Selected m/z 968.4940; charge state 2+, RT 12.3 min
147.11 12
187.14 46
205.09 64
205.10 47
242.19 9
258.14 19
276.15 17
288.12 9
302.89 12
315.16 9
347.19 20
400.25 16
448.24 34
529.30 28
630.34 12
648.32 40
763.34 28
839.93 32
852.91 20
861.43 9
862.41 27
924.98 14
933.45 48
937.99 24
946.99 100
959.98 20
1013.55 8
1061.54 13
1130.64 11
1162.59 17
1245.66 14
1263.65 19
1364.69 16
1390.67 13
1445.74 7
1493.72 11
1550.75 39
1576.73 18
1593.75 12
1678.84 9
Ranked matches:
- [Carbamyl]-TLKGETTTKAVDAETAEK [moderate]
Observed mass: 1934.973 Da
Ions assigned: 147.11 = y1 | 242.19 = int LK | 258.14 = b2 | 276.15 = y2 | 288.12 = int GET | 315.16 = int KGE | 347.19 = y3 | 400.25 = int TKAV | 448.24 = y4 | 648.32 = y6 | 763.34 = y7 | 839.93 = y16^2 | 862.41 = y8 | 933.45 = y9 | 959.98 = precursor-NH3^2 | 1061.54 = y10 | 1162.59 = y11 | 1263.65 = y12 | 1364.69 = y13 | 1493.72 = y14 | 1550.75 = y15 | 1678.84 = y16

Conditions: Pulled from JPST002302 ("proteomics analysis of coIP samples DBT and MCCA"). Taxonomy: Mus musculus. The sample: treatment: anti-DBT antibody pull-down. The digest was prepared with trypsin. Mass spectrometer: Q Exactive. Fragmentation method: HCD.